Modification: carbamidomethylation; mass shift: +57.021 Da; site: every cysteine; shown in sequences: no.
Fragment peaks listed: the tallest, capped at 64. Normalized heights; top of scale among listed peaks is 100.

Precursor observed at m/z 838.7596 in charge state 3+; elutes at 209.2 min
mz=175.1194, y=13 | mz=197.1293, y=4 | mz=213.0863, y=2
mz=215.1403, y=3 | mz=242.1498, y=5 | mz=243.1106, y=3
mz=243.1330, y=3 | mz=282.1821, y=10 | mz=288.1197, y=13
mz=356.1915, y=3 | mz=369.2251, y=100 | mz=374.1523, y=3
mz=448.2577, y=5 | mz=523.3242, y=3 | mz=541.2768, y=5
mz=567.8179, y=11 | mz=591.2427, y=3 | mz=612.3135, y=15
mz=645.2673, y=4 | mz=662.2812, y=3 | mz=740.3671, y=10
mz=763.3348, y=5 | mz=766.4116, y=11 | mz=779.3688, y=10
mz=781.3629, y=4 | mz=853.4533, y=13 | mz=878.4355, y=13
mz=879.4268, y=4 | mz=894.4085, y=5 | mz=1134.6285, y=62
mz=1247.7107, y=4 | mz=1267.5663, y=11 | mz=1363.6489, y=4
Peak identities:
m/z 175.1194: y1
m/z 213.0863: int. DP
m/z 242.1498: int. IQ
m/z 243.1106: int. QN
m/z 282.1821: int. LPA
m/z 288.1197: b3
m/z 356.1915: int. IQN
m/z 369.2251: y3
m/z 374.1523: int. QNM
m/z 523.3242: int. PAILQ
m/z 541.2768: y5
m/z 567.8179: y11^2
m/z 591.2427: b6-H2O
m/z 612.3135: y6
m/z 740.3671: y7
m/z 853.4533: y8
m/z 1134.6285: y11
m/z 1247.7107: y12
m/z 1267.5663: b12
Peptide call: SAEYSATAIQNMLPAILQAGDPPR 90%
PTMs: none; Chemical formula: C109H176N30O36S; Error: -0.6 ppm; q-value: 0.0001; From protein: Uncharacterized protein (THAPSDRAFT_21916, B8BYQ5); Position in protein: 431-454

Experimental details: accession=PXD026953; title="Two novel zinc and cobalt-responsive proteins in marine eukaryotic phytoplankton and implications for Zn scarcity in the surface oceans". Sample conditions: organism: Thalassiosira pseudonana; strain: CCMP1335; material: whole cells; treatment: zinc added (no cobalt); time: log phase; medium: EDTA-buffered trace metal seawater medium. For digestion, trypsin was used. Instrument | Q Exactive.